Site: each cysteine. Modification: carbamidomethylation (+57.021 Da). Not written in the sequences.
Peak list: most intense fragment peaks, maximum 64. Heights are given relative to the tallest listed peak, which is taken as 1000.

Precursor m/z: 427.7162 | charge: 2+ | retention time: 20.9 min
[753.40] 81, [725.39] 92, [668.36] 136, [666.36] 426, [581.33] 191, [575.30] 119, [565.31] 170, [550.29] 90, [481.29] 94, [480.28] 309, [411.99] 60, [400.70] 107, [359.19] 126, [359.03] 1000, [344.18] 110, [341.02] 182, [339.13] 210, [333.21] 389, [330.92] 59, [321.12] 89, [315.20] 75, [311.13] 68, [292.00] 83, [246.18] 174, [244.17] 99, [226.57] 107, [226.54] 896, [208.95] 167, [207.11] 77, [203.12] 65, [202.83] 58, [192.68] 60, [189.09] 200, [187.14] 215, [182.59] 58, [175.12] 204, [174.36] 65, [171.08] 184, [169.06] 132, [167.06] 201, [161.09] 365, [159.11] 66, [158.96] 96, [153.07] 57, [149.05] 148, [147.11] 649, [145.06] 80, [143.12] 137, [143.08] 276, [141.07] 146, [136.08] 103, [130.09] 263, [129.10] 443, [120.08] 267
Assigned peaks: 147.11 is y1+ +K, 246.18 is y2+ +V, 333.21 is y3+ +S, 480.28 is y4+ +F, 581.33 is y5+ +T, 668.36 is y6+ +S, 725.39 is y7+ +G, 129.10 is y1-H2O+, 130.09 is y1-NH3+, 315.20 is y3-H2O+, 169.06 is b2-H2O+, 120.08 is F immonium
First choice: EGSTFSVK
Certainty: very high
Competing matches: none found
Mods: none; Intensity explained: 30%; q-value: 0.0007; Neutral mass: 853.418 Da; Residues the ladder does not order: none

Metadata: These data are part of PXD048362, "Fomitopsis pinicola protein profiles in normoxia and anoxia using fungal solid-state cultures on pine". Taxon: Fomitopsis pinicola. Protein digestion was performed with trypsin. The peptides were measured on Orbitrap Exploris 480.